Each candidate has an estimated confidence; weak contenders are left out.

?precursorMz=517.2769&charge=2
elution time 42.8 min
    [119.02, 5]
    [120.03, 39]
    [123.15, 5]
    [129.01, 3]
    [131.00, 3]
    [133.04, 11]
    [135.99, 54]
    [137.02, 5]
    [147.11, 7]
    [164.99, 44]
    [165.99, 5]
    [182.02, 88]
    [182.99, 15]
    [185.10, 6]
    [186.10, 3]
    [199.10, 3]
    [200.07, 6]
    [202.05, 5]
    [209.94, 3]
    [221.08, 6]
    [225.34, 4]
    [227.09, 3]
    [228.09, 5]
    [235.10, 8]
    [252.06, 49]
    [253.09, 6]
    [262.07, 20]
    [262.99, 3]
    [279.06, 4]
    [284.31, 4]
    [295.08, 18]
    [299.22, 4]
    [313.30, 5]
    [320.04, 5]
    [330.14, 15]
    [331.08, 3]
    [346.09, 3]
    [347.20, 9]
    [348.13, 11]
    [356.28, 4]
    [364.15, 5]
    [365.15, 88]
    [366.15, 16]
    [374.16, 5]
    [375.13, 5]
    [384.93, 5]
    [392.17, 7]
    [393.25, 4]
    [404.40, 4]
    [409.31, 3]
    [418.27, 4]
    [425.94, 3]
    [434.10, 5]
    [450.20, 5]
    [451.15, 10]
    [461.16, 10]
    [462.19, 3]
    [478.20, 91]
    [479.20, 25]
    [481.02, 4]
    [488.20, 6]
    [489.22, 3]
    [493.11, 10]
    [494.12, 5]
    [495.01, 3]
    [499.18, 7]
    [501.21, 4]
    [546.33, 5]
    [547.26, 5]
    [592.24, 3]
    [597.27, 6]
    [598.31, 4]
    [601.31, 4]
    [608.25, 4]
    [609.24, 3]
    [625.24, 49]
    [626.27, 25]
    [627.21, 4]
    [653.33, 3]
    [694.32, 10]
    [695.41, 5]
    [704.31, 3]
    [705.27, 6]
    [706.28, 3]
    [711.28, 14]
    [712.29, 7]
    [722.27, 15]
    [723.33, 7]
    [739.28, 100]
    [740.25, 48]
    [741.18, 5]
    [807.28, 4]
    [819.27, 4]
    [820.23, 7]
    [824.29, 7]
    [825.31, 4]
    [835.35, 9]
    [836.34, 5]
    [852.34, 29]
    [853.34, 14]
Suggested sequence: NHLIFNLY, probability 0.99
Modifications: none; Calculated mass: 1032.5393 Da; Error: -0.0 ppm; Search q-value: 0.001; From protein: Exostosin-1 (EXT1, Q16394); Protein positions: 189-196; Organism: Homo sapiens; Precursor neutral mass: 1032.539 Da; Specificity: one end was not made by the enzyme; Residues the ladder does not order: N1-H2
Peaks accounted for: 120.03 Imm-F | 135.99 Imm-Y | 182.02 y1 | 235.10 b2-NH3 | 252.06 b2 | 295.08 y2 | 347.20 b3-H2O | 348.13 b3-NH3 | 365.15 b3 | 366.15 b3 13C | 461.16 b4-NH3 | 462.19 b4-NH3 13C | 478.20 b4 | 479.20 b4 13C | 608.25 b5-NH3 | 625.24 b5 | 626.27 b5 13C | 711.28 a6 | 722.27 b6-NH3 | 723.33 b6-NH3 13C | 739.28 b6 | 740.25 b6 13C | 835.35 b7-NH3 | 836.34 b7-NH3 13C | 852.34 b7 | 853.34 b7 13C

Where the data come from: The sample was sourced from Homo sapiens. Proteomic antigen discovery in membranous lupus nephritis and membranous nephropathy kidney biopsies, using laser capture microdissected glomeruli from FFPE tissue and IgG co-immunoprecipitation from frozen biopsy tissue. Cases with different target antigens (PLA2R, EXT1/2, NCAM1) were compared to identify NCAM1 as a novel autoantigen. Experimental condition: material: frozen kidney biopsy tissue; extract: IgG co-immunoprecipitation (protein G beads). enzyme=trypsin. Which instrument and fragmentation? Orbitrap Fusion Lumos and HCD. Fragments were measured at unit resolution, so match them within 0.5 m/z.